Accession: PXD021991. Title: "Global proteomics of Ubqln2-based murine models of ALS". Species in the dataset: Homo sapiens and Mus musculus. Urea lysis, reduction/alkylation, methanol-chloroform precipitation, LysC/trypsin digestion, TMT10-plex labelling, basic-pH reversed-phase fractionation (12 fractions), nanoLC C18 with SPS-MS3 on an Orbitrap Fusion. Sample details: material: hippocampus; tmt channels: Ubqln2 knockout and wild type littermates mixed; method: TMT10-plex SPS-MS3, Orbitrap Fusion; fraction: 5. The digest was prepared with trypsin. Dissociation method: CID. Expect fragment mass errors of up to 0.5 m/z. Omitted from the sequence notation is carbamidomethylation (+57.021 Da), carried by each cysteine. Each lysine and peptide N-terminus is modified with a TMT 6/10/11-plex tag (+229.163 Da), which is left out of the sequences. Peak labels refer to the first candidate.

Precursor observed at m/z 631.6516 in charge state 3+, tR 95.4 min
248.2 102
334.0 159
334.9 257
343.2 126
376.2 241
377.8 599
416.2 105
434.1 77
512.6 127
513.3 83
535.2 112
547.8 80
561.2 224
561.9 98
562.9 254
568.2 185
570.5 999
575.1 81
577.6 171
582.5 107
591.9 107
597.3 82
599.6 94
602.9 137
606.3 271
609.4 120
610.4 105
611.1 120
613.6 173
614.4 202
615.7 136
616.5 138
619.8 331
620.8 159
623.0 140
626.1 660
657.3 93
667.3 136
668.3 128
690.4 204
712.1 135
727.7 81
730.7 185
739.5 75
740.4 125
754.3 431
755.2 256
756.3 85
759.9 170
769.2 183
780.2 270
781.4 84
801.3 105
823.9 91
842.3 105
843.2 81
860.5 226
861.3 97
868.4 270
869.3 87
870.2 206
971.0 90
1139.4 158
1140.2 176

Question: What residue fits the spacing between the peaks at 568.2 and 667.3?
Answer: The separation is 99.1, consistent with valine (V) at residue mass 99.1.

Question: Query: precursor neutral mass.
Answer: It comes to 1891.933 Da, via (m/z − 1.00728) × 3.

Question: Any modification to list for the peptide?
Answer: None.

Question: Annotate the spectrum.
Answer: y2 334.9; y3 434.1; y4 597.3; y5 712.1; y6 769.2; y10 1139.4; y10++ 570.5; y11++ 613.6; b1 343.2; b3 568.2; b4 667.3; b5 754.3; b5++ 377.8; b9++ 562.9; b5 isotope 755.2

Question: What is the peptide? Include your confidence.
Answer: LPQVSPADSGDYVCR
Confidence: confident
Also possible: n/a

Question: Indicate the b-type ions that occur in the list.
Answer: b1, b3, b4, b5 and b9.

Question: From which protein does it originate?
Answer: Basement membrane-specific heparan sulfate proteoglycan core protein (Hspg2, E9PZ16, Mus musculus), residues 2103 to 2117.

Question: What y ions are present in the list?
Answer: y2, y3, y4, y5, y6, y10 and y11.